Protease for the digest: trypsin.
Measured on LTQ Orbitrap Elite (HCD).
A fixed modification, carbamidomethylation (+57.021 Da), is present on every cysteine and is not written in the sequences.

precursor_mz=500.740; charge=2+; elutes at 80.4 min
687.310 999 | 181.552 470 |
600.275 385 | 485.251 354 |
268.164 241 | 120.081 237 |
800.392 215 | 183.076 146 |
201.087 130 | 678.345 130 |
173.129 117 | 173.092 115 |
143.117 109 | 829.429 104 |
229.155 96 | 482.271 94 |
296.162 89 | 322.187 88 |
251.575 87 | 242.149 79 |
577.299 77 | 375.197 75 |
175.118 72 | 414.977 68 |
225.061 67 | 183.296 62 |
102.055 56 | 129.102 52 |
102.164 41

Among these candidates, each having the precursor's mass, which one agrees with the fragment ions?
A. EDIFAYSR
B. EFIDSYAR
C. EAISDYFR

Chosen: C (EAISDYFR). Matches among the b and y ions: 1 for A, 1 for B and 7 for C.

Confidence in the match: confident
Marked peaks:
102.06: a1
120.08: imm. F
173.09: a2
175.12: y1
183.08: b2-H2O
201.09: b2
296.16: b3-H2O
322.19: y2
485.25: y3
600.28: y4
687.31: y5
800.39: y6